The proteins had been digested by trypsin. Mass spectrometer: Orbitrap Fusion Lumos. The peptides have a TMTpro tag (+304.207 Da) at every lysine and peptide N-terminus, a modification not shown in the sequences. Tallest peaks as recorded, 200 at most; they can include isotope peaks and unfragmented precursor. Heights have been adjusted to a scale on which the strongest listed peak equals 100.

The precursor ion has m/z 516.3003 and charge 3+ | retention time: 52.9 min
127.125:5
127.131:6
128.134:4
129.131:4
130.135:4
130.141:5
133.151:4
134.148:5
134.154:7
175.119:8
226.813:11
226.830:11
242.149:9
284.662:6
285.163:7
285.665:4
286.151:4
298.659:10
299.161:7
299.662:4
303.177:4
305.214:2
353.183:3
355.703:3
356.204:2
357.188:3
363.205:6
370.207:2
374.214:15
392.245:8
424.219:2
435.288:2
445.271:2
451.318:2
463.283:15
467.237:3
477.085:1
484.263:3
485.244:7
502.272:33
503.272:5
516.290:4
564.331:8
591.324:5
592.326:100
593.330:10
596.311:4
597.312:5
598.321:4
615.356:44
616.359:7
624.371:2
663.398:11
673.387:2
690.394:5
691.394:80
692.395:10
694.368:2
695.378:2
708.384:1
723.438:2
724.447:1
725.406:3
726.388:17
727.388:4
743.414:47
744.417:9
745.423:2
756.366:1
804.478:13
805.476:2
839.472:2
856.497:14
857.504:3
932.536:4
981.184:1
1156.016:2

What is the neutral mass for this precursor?
First m/z − 1.00728, then × 3: 1545.879 Da.

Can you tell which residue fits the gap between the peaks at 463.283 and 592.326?
Gap of 129.043 observed, consistent with residue mass 129.043 for glutamate (E).

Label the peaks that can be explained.
175.119: y1 +R | 303.177: y2 +Q | 374.214: y3 +A | 502.272: y4 +Q | 615.356: y5 +I | 743.414: y6 +Q | 856.497: y7 +I | 392.245: b1 +S | 463.283: b2 +A | 592.326: b3 +E | 691.394: b4 +V | 804.478: b5 +I | 932.536: b6 +Q | 286.151: y2-NH3 | 356.204: y3-H2O | 357.188: y3-NH3 | 484.263: y4-H2O | 485.244: y4-NH3 | 726.388: y6-NH3 | 839.472: y7-NH3 | 445.271: b2-H2O | 673.387: b4-H2O | 435.288: a2 | 564.331: a3 | 663.398: a4 | 242.149: int(IQ) | 370.207: int(QIQ) | 305.214: tag ion | 127.125: reporter | 127.131: reporter | 128.134: reporter | 129.131: reporter | 130.135: reporter | 130.141: reporter | 133.151: reporter | 134.148: reporter | 134.154: reporter | 503.272: y4 isotope | 593.330: b3 isotope | 616.359: y5 isotope | 692.395: b4 isotope | 727.388: y6-NH3 isotope | 744.417: y6 isotope | 745.423: y6 2nd isotope | 805.476: b5 isotope | 857.504: y7 isotope

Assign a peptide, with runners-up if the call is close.
SAEVIQIQAQR (0.99)

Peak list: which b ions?
b1, b2, b3, b4, b5 and b6.

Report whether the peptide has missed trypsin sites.
Count: 0.